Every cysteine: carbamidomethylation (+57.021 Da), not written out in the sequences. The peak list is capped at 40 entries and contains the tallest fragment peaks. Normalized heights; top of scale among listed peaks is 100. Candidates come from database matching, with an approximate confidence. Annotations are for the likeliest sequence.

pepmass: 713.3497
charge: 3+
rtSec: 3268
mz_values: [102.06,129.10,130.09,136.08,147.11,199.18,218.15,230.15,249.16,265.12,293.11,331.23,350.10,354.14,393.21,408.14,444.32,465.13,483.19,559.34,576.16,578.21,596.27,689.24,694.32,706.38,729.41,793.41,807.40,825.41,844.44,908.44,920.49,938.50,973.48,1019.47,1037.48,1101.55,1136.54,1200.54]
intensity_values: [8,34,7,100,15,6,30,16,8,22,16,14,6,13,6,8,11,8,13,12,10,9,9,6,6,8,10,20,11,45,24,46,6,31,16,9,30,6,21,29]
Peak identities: 147.11 y1 +K, 218.15 y2 +A, 331.23 y3 +I, 444.32 y4 +L, 559.34 y5 +D, 706.38 y6 +M[Oxidation], 793.41 y7 +S, 908.44 y8 +D, 1037.48 y9 +E, 1200.54 y10 +Y, 230.15 b2 +TK, 393.21 b3 +Y, 825.41 b6 +W[Trp->Kynurenin]EL, 938.50 b7 +I, 1101.55 b8 +Y, 129.10 y1-H2O, 130.09 y1-NH3, 729.41 y7-CH4SO, 844.44 y8-CH4SO, 973.48 y9-CH4SO, 1019.47 y9-H2O, 1136.54 y10-CH4SO, 694.32 b5-H2O, 807.40 b6-H2O, 920.49 b7-H2O, 265.12 int(YE-CO), 293.11 int(YE), 350.10 int(DSM[Oxidation]), 354.14 int(YW[Trp->Kynurenin]), 408.14 int(YED), 465.13 int(DSM[Oxidation]D), 483.19 int(YW[Trp->Kynurenin]E), 596.27 int(YW[Trp->Kynurenin]EL), 102.06 immonium E, 136.08 immonium Y
Ranked matches:
* TKYW[Trp->Kynurenin]ELIYEDSM[Oxidation]DLIAK	probable
Intensity explained: 95%
Species: Homo sapiens
Precursor neutral mass: 2137.027 Da
Order not fixed by the main ion series: T1-K2, W4-L6

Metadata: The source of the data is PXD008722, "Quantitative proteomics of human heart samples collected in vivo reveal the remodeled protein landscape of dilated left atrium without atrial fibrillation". Sample origin: Homo sapiens. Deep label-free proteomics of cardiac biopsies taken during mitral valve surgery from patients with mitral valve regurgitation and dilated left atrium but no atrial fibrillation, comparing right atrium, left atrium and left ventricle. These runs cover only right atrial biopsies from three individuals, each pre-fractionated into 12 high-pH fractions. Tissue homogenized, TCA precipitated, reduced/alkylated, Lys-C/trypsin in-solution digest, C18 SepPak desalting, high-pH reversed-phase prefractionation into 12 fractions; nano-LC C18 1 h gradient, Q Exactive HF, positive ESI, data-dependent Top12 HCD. Recorded for this sample: material: right atrium biopsy; clinical group: mitral valve regurgitation; fraction: 2. Digestion was done with trypsin. Which fragmentation method? HCD.